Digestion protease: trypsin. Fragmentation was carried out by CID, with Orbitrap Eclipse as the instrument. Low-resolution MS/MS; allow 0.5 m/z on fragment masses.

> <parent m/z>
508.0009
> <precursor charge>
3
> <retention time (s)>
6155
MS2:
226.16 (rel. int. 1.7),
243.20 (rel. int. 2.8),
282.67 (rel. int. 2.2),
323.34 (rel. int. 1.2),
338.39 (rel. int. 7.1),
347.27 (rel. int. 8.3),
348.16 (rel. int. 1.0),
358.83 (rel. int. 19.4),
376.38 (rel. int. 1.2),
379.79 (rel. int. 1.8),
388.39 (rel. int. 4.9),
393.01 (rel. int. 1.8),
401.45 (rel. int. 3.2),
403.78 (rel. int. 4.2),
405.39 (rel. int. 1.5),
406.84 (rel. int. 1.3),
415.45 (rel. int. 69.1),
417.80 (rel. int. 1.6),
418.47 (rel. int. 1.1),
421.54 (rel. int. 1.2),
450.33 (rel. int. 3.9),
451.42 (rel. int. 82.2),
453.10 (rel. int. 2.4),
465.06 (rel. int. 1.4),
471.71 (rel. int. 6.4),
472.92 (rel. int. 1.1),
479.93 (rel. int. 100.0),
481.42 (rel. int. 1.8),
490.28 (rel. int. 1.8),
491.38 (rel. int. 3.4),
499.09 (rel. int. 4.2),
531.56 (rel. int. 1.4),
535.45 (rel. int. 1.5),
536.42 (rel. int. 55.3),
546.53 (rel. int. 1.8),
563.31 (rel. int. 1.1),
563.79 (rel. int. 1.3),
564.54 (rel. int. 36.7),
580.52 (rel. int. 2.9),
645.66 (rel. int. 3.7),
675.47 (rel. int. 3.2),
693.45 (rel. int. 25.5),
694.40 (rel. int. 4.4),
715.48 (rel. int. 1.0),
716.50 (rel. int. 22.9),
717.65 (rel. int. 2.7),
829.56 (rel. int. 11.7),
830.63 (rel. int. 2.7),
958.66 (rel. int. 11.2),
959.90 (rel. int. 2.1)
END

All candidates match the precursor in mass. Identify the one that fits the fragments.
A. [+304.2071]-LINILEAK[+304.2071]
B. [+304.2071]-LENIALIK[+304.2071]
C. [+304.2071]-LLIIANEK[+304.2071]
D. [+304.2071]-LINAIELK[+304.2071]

D fits best.

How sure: 99%
Peak annotations:
- b6++, 479.93
- y1, 451.42
- b5++, 415.45
- b7++, 536.42
- y2, 564.54
- y3, 693.45
- b4, 716.50
- b4++, 358.83
- b5, 829.56
- b6, 958.66
- y3++, 347.27
- y3 13C, 694.40
- y4++, 403.78
- y3-H2O, 675.47
- b4 13C, 717.65
- b5 13C, 830.63
- y2++, 282.67